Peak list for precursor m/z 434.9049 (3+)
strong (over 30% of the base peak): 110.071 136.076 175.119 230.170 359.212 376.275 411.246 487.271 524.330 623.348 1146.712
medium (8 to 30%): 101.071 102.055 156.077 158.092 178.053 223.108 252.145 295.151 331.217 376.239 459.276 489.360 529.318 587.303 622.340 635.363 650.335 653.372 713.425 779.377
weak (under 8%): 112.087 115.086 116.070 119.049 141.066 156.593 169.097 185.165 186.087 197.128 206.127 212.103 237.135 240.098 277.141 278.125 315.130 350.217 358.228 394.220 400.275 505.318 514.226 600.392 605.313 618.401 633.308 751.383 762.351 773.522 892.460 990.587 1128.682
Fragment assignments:
y1	175.12
y2++	156.59
y3	411.25
y3++	206.13
y4	524.33
y5	653.37
b1	359.21
b2	487.27
b3	650.34
b4	779.38
b5	892.46
y1-NH3	158.09
y2-NH3	295.15
y3-NH3	394.22
y5-H2O	635.36
b3-NH3	633.31
b4-NH3	762.35
a1	331.22
a2	459.28
a3	622.34
a4	751.38
int(VH)	237.14
int(LVH)	350.22
imm. Q	101.07
imm. E	102.06
imm. H	110.07
imm. R-NH3	112.09
imm. Y	136.08
cleaved tag	230.17
Putative peptide: [TMT6plex]-EQYELVHR (near certain)
PTMs: a TMT 6/10/11-plex tag on the N-terminus
Elemental formula: C55[13C]4H92N15[15N]O17
Monoisotopic mass: 1301.6931 Da
Error: -0.2 ppm
From protein: Tyrosine-protein phosphatase non-receptor type 12 (PTPN12, Q05209)
Taxon: Homo sapiens
Precursor neutral mass: 1301.693 Da
Order taken from the database: none

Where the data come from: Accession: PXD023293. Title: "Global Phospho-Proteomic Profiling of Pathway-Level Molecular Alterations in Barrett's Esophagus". Sample source (organism): Homo sapiens. Enzymatic digestion was performed using trypsin. For these measurements the instrument was Q Exactive HF-X. Note that fragments of known charge are reported as if singly charged.